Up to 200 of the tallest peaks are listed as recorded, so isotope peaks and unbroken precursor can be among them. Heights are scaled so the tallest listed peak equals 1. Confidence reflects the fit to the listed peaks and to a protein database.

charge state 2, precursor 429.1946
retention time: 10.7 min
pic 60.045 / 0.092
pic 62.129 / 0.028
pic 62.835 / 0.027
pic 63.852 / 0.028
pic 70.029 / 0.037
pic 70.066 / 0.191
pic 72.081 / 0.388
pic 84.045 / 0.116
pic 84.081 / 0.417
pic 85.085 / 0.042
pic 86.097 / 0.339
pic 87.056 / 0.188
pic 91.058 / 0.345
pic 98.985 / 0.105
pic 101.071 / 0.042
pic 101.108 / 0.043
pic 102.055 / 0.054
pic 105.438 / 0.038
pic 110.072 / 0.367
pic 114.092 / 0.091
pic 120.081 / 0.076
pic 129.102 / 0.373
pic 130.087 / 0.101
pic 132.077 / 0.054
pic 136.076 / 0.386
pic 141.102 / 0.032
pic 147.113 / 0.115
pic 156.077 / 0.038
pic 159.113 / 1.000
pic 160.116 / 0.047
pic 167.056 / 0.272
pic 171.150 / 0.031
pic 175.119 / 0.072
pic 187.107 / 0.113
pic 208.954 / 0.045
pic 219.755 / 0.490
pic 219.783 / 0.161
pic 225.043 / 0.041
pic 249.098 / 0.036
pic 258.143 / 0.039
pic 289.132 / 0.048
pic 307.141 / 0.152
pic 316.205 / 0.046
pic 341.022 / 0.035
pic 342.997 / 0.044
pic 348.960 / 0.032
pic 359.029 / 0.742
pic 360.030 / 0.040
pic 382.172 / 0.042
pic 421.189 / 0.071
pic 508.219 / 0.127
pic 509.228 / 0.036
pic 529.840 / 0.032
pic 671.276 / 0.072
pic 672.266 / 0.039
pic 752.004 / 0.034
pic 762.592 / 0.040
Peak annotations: y1 +K at 147.113, y2 +C[Carbamidomethyl] at 307.141, y3 +N at 421.189, y4 +S at 508.219, y5 +Y at 671.276, b2 +SV at 187.107, y1-H2O at 129.102, y1-NH3 at 130.087, y2-H2O at 289.132, a1 at 60.045, a2 at 159.113, imm. V at 72.081, imm. K-NH3 at 84.081, imm. N at 87.056, imm. K at 101.108, imm. Y at 136.076, imm. K-NH3 isotope at 85.085, a2 isotope at 160.116
Candidates, best first:
  SVYSNC[Carbamidomethyl]K	firm, 98%
Mods: carbamidomethylation on C6
Elemental formula: C35H56N10O13S
Calculated monoisotopic mass: 856.3749 Da
Precursor error: -0.3 ppm
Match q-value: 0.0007
From protein: Choline/ethanolaminephosphotransferase, putative (PF3D7_0628300.1, C6KTB9)
Taxon: Plasmodium falciparum
Observed mass: 856.375 Da
Order not shown by the fragments: S1-V2

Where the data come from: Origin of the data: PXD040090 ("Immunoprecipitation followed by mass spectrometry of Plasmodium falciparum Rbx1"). Taxonomy: Plasmodium falciparum 3D7. Recorded for this sample: genotype: episomal PfRbx1-myc expression; treatment: Myc-Trap immunoprecipitation; extract: anti-Myc immunoprecipitate eluate. The sample was digested using trypsin. The instrument in this experiment was Q Exactive HF; ions were fragmented by HCD.